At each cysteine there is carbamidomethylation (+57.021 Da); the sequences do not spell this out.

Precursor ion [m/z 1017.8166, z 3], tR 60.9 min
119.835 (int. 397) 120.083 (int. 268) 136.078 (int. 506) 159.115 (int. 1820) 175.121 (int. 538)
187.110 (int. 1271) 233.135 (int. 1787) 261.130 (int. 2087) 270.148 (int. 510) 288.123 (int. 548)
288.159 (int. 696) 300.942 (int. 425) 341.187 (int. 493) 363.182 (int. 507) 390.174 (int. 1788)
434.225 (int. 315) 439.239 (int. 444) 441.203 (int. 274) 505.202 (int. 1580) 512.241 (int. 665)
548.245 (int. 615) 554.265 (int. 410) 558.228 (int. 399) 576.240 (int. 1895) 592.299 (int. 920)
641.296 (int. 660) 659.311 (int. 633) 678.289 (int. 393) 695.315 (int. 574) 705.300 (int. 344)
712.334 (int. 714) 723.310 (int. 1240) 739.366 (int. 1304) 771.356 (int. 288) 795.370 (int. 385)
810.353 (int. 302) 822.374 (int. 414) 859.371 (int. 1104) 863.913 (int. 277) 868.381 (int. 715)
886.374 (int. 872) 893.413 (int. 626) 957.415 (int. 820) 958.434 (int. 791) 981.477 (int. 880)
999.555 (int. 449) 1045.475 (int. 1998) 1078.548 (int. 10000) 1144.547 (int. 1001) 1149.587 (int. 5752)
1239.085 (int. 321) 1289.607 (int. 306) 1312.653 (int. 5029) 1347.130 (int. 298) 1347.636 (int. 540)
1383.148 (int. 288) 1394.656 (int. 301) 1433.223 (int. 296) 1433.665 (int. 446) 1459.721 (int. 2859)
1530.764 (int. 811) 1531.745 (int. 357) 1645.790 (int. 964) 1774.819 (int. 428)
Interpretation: SVTADTGM[Oxidation]DVLTHAIESYVSVM[Oxidation]ASDYTR
How sure: 0.90
Competing matches: -
Chemical formula: C128H203N33O49S2
Calculated mass: 3050.3849 Da
Precursor error: +14.1 ppm
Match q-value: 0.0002
Assigned peaks:
119.835 (int. 397)(?) 120.083 (int. 268)(?) 136.078 (int. 506)(imm. Y) 159.115 (int. 1820)(a2) 175.121 (int. 538)(y1)
187.110 (int. 1271)(b2) 233.135 (int. 1787)(?) 261.130 (int. 2087)(?) 270.148 (int. 510)(b3-18) 288.123 (int. 548)(TAD internal)
288.159 (int. 696)(b3) 300.942 (int. 425)(?) 341.187 (int. 493)(b4-18) 363.182 (int. 507)(?) 390.174 (int. 1788)(?)
434.225 (int. 315)(?) 439.239 (int. 444)(y3) 441.203 (int. 274)(?) 505.202 (int. 1580)(?) 512.241 (int. 665)(?)
548.245 (int. 615)(?) 554.265 (int. 410)(y4) 558.228 (int. 399)(?) 576.240 (int. 1895)(?) 592.299 (int. 920)(?)
641.296 (int. 660)(y5) 659.311 (int. 633)(?) 678.289 (int. 393)(?) 695.315 (int. 574)(y6-17) 705.300 (int. 344)(?)
712.334 (int. 714)(y6) 723.310 (int. 1240)(?) 739.366 (int. 1304)(?) 771.356 (int. 288)(?) 795.370 (int. 385)(y7-64)
810.353 (int. 302)(?) 822.374 (int. 414)(?) 859.371 (int. 1104)(y7) 863.913 (int. 277)(b17-18(2+)) 868.381 (int. 715)(?)
886.374 (int. 872)(?) 893.413 (int. 626)(?) 957.415 (int. 820)(?) 958.434 (int. 791)(y8) 981.477 (int. 880)(y9-64)
999.555 (int. 449)(?) 1045.475 (int. 1998)(y9) 1078.548 (int. 10000)(?) 1144.547 (int. 1001)(y10) 1149.587 (int. 5752)(?)
1239.085 (int. 321)(y22(2+)) 1289.607 (int. 306)(y23(2+)) 1312.653 (int. 5029)(?) 1347.130 (int. 298)(y24(2+)) 1347.636 (int. 540)(y24(2+) isotope)
1383.148 (int. 288)(?) 1394.656 (int. 301)(y12) 1433.223 (int. 296)(?) 1433.665 (int. 446)(?) 1459.721 (int. 2859)(?)
1530.764 (int. 811)(?) 1531.745 (int. 357)(?) 1645.790 (int. 964)(?) 1774.819 (int. 428)(?)
Probable co-eluting peptide: M[Oxidation]LEDAFYAPLEFGTAGMR (2+, m/z 1017.98): 261.130: b2, 390.174: b3, 434.225: y4, 505.202: b4, 576.240: b5, 723.310: b6, 739.366: y7, 886.374: b7, 957.415: b8, 1078.548: y10, 1149.587: y11, 1312.653: y12, 1459.721: y13, 1530.764: y14, 1645.790: y15

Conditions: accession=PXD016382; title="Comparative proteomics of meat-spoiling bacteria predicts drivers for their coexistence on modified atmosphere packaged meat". Experimental condition: material: bacterial cells; medium: meat simulation medium; time: exponential growth phase. The sample was digested using trypsin. Spectra were recorded on Q Exactive HF-X using HCD fragmentation.